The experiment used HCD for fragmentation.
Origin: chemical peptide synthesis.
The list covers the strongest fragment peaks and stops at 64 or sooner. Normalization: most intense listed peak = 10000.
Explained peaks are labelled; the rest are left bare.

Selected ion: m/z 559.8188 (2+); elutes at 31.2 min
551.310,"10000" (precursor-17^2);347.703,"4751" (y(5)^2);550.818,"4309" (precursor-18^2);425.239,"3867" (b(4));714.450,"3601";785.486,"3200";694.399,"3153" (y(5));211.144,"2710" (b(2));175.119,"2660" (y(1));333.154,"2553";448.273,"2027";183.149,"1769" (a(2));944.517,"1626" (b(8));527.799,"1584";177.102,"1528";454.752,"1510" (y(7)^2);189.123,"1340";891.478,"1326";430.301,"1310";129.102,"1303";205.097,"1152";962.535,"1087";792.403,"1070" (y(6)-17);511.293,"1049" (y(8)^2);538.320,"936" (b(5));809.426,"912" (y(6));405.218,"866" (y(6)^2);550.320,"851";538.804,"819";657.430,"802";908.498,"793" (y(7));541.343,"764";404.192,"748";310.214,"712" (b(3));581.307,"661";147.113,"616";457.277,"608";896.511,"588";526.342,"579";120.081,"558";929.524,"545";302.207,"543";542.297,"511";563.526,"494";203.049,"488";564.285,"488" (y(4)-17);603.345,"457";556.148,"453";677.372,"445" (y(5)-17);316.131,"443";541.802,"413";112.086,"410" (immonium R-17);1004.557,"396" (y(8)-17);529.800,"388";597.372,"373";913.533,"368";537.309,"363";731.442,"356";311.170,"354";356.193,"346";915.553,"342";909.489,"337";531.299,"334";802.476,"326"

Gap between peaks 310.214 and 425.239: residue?
Delta = 115.025; match: aspartate (D) (residue mass 115.027).

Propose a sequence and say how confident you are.
PLVDLYSRR
Posterior probability: 99%
Other candidates: none in contention

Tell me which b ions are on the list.
b2, b3, b4, b5 and b8.

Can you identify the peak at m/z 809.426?
Assignment for m/z 809.426: y(6), i.e. the last 6 residues (DLYSRR), charge 1+.

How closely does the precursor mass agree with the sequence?
By calculation the m/z is 559.8195, which means an error of -1.2 ppm.

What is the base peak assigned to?
It is precursor-17^2 at m/z 551.310: the whole peptide after loss of ammonia.